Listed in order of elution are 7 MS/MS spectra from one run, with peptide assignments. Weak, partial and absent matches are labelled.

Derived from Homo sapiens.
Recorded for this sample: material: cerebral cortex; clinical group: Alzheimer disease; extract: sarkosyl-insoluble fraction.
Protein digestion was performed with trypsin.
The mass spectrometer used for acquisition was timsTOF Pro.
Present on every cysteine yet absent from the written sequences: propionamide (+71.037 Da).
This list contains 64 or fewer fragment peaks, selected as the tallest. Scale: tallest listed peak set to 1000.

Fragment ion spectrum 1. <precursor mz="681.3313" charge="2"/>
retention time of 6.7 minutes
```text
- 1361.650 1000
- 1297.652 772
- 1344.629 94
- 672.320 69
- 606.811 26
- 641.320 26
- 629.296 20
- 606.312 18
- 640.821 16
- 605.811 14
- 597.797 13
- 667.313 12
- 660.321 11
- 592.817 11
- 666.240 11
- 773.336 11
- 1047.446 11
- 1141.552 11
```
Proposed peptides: {"SPLAQM[Oxidation]EEERR": "tentative, 60%", "something unlisted": "tentative, 40%"}
Observed mass: 1360.648 Da
Fragment ions:
y10-NH3(2+): 629.30
precursor-H2O(2+): 672.32
b7: 773.34
y8-NH3: 1047.45
precursor: 1361.65

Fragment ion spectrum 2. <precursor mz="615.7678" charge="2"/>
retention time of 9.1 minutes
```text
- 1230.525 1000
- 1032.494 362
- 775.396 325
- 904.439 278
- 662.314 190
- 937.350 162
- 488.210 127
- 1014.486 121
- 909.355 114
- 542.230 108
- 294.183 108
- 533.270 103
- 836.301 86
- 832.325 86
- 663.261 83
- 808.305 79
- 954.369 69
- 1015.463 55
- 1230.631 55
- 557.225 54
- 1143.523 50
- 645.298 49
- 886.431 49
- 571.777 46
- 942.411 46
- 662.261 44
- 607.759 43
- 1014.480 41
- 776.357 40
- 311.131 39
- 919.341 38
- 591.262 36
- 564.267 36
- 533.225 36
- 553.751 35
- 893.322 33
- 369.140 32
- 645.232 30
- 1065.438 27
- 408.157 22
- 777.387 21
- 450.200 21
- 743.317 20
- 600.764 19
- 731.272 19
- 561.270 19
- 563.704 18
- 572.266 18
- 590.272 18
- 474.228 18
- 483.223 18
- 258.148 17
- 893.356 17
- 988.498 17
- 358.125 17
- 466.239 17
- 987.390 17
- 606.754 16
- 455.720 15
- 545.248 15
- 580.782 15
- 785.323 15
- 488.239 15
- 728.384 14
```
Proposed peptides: {"SREDCCTKF": "fairly confident, 90%"}
Mods: only the fixed ones; Calculated mass: 1229.5169 Da; Error: +3.4 ppm; Bonds covered: 6 of 8; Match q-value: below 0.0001; Species: Homo sapiens; Observed mass: 1229.521 Da; Residues the ladder does not order: S1-R2, E3-D4
Fragment ions:
y2: 294.18
b4: 488.21
b8(2+): 533.23
precursor-H2O(2+): 606.75
b5-NH3: 645.23
b5: 662.26
y5: 743.32
a6: 808.31
b6: 836.30
a7: 909.36
b7-H2O: 919.34
b7: 937.35
y7: 987.39
b8: 1065.44
precursor: 1230.53

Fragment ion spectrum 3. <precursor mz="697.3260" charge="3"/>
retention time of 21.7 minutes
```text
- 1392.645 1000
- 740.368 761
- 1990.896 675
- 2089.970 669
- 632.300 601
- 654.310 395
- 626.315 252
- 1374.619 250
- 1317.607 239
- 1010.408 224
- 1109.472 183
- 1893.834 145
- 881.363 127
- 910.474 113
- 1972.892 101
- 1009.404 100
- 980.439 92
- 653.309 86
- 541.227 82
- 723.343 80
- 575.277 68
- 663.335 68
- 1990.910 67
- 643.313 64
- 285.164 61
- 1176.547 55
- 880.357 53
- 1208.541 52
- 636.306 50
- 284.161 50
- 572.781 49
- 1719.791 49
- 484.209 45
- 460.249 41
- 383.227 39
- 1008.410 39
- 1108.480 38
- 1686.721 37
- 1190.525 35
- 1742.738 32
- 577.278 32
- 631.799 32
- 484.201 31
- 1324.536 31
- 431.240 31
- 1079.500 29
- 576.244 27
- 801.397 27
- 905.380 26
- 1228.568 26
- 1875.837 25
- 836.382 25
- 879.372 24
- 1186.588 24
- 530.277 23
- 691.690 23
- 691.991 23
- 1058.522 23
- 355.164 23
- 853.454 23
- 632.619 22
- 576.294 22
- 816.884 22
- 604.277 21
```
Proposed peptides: {"VPCSTSYHSSGLHSGDGVTK": "fairly confident, 90%"}
Mods: only the fixed ones; Calculated mass: 2088.9535 Da; Error: +1.3 ppm; Bonds covered: 8 of 19; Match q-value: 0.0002; Species: Homo sapiens; Observed mass: 2088.956 Da; Residues the ladder does not order: T5-H8, S9-H13, G15-D16, G17-K20
Fragment ions:
y12(2+): 572.78
y6: 576.29
y13-H2O(2+): 632.30
y7: 663.34
y16(2+): 816.88
b16: 1686.72
y17: 1719.79
y18-H2O: 1875.84
y18: 1893.83
y19-H2O: 1972.89
y19: 1990.90
precursor: 2089.97

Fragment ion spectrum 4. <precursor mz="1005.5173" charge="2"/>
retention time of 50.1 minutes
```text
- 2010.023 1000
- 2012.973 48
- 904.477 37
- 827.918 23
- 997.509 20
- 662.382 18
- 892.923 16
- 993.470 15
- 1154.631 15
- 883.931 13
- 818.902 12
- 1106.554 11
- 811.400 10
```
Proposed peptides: {"ILEQENEHLNQTVSSLR": "fairly confident, 90%"}
Mods: none; Calculated mass: 2009.0178 Da; Error: +1.1 ppm; Bonds covered: 5 of 16; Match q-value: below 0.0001; Species: Homo sapiens; Observed mass: 2009.020 Da; Residues the ladder does not order: I1-E3, Q4-E7, N10-Q11, T12-R17
Fragment ions:
y6: 662.38
y14-H2O(2+): 818.90
y14(2+): 827.92
y15-NH3(2+): 883.93
y8: 904.48
b8: 993.47
b9: 1106.55
y10: 1154.63
precursor: 2010.02

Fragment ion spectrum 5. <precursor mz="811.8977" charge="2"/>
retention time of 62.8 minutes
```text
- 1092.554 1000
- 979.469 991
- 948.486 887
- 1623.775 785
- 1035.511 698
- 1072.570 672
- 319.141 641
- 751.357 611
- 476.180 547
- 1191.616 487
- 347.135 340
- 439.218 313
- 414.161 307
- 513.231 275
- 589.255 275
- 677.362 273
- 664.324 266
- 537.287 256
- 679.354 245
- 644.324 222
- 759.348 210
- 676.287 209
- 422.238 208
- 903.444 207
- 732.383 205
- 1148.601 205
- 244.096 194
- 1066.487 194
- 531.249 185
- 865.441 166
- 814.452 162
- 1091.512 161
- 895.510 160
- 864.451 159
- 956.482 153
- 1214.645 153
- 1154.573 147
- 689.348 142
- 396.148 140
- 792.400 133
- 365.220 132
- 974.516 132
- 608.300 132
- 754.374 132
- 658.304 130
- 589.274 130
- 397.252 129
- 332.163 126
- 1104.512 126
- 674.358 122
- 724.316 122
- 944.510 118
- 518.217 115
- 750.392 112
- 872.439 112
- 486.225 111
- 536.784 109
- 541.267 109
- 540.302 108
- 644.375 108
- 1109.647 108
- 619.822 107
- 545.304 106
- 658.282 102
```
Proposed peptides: {"NESTVLDLSSIDSSR": "confident, 99%"}
Mods: none; Calculated mass: 1621.7795 Da; Error: +0.8 ppm; Bonds covered: 7 of 14; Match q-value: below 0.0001; Species: Homo sapiens; Observed mass: 1621.781 Da; Residues the ladder does not order: N1-E2, S3-T4, S10-R15
Fragment ions:
b2: 244.10
y3-NH3: 332.16
b4-H2O: 414.16
b5-H2O: 513.23
b5: 531.25
b6: 644.32
y6: 664.32
y7: 751.36
b7: 759.35
y8: 864.45
b8: 872.44
y9: 979.47
y10: 1092.55
y11: 1191.62

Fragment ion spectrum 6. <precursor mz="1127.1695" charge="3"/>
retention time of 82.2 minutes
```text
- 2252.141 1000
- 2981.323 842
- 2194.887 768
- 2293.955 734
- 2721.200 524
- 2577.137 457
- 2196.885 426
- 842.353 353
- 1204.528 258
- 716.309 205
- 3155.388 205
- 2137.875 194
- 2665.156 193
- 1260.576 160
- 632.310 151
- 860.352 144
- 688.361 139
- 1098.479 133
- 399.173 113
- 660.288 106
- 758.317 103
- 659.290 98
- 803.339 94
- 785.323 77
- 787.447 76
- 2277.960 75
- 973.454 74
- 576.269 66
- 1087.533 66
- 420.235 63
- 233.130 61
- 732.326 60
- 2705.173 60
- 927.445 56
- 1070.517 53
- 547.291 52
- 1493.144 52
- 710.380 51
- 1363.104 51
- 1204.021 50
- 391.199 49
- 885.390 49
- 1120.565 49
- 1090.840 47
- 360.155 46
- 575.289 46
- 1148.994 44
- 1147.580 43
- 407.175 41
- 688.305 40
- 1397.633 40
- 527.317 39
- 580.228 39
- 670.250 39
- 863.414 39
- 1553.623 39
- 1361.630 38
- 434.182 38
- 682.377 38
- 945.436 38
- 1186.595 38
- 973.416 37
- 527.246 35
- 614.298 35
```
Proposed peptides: {"[Gln->pyro-Glu]-QICPYGSGIIVGPDDSAVDMDECKEPDVCK": "fairly confident, 90%"}
Mods: cyclisation to pyroglutamate on the N-terminus; Calculated mass: 3378.4764 Da; Error: +3.0 ppm; Bonds covered: 13 of 29; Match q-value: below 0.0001; Species: Homo sapiens; Observed mass: 3378.487 Da; Residues the ladder does not order: Q1-I2, P4-Y5, P13-V18, D19-E25, P26-D27, V28-K30
Fragment ions:
b3: 399.17
y3: 420.24
y5-H2O: 614.30
y5: 632.31
b5: 659.29
b6: 716.31
b7-H2O: 785.32
b7: 803.34
b8-H2O: 842.35
b8: 860.35
b9: 973.45
y21(2+): 1204.02
y22(2+): 1260.58
y12: 1553.62
y18: 2137.88
y19: 2194.89
y20: 2293.96
y23: 2577.14
y25: 2721.20
y27: 2981.32
y28: 3155.39

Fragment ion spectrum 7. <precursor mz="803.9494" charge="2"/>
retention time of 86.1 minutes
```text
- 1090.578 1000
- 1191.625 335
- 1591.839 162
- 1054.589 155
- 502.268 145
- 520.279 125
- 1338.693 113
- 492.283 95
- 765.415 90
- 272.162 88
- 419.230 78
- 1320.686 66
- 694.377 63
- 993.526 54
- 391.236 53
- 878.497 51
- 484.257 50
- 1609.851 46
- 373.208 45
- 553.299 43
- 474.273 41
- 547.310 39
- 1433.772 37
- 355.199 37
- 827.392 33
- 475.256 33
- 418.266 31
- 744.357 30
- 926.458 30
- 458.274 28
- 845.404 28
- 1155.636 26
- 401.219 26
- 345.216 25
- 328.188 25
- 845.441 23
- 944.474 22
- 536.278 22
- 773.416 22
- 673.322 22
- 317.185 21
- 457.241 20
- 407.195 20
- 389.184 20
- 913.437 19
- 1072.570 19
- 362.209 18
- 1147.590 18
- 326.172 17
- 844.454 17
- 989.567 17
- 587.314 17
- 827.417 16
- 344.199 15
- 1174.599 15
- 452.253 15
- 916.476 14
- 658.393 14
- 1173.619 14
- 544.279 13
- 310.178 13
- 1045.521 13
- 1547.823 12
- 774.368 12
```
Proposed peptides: {"[Gln->pyro-Glu]-QVIQTPLADSLPVSR": "fairly confident, 90%"}
Mods: cyclisation to pyroglutamate on the N-terminus; Calculated mass: 1605.8726 Da; Error: +7.2 ppm; Bonds covered: 6 of 14; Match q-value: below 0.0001; Species: Homo sapiens; Observed mass: 1605.884 Da; Residues the ladder does not order: Q1-Q4, P6-L7, S10-L11, P12-R15
Fragment ions:
b4: 452.25
y4: 458.27
b5-NH3: 536.28
b5: 553.30
y6: 658.39
y7: 773.42
y8: 844.45
y10: 1054.59
y11: 1155.64